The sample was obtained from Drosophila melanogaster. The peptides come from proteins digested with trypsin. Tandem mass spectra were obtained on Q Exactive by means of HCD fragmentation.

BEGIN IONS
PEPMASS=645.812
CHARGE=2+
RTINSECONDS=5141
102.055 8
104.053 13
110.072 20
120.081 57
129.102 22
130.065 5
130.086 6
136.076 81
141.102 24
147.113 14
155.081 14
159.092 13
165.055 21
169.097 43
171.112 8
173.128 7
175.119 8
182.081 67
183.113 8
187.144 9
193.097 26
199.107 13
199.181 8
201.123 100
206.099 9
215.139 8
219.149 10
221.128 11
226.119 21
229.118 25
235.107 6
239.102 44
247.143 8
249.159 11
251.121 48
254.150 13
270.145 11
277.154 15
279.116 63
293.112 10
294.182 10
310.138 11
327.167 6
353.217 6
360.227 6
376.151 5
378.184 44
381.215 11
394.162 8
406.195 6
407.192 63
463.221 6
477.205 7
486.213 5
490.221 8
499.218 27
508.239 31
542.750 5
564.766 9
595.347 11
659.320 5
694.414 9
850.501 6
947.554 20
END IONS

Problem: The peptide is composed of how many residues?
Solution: 11 residues.

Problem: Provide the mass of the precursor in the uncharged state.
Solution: The calculation (m/z − 1.00728) × 2 returns 1289.609 Da.

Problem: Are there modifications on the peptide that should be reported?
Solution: None.

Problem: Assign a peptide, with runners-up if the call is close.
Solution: MFVLYETPAGY (0.90)

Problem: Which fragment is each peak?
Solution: 182.081 [y1], 239.102 [y2], 310.138 [y3], 407.192 [y4], 508.239 [y5], 279.116 [b2], 378.184 [b3], 251.121 [a2], 141.102 [internal-PA-CO], 169.097 [internal-PA], 171.112 [internal-TP-CO], 199.107 [internal-TP], 219.149 [internal-FV-CO], 226.119 [internal-PAG], 247.143 [internal-FV], 249.159 [internal-LY-CO], 270.145 [internal-TPA], 277.154 [internal-LY], 293.112 [internal-YE], 327.167 [internal-TPAG], 360.227 [internal-FVL], 376.151 [internal-YET-H2O], 394.162 [internal-YET], 406.195 [internal-LYE], 102.055 [Imm-E], 104.053 [Imm-M], 120.081 [Imm-F], 136.076 [Imm-Y]

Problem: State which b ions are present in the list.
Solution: b2 and b3.

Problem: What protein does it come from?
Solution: Nucleolar protein 58 (nop5, Q9VM69), residues 1 to 11; it is shared, with other genes numbering 1.

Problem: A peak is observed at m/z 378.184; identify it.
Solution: m/z 378.184 is labelled b3, which refers to the first 3 residues (MFV), charge 1+.